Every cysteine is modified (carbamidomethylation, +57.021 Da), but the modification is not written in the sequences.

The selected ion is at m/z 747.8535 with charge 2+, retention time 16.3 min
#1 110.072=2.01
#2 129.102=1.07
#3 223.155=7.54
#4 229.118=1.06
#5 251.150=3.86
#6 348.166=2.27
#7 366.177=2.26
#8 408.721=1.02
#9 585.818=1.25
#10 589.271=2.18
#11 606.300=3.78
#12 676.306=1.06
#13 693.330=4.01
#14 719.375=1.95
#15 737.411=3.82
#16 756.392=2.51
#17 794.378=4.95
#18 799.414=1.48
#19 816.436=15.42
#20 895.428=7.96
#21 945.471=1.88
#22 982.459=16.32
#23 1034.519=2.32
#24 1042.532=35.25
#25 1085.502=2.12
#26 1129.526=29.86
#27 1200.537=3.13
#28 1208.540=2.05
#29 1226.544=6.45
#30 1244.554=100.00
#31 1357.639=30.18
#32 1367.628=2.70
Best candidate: HIDFSTTSPYGGGR
Confidence: confident
Formula: C65H95N19O22 | Bond coverage: 8 of 13 | Observed mass: 1493.692 Da
Peak identities:
ion	m/z
y12	1244.554
y13	1357.639
y11	1129.526
y10	982.459
y9	895.428
a2	223.155
y12-H2O	1226.544
y8	794.378
y7	693.330
b2	251.150
y6	606.300
b3-H2O	348.166
b3	366.177
y6-NH3	589.271
immonium H	110.072
internal ID	229.118
y7-NH3	676.306

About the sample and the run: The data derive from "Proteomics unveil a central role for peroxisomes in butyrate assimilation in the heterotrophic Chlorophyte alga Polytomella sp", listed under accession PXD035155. Source organism: Polytomella sp. SAG 198.80. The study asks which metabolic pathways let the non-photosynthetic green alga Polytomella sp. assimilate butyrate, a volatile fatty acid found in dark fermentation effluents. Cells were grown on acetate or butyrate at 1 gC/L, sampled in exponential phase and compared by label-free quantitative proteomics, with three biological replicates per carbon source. Recorded for this sample: strain: SAG 198.80; material: cells; medium: HBP medium with butyrate (1 gC/L); time: exponential growth phase. Protein cleavage by trypsin. MS instrument: Q Exactive HF.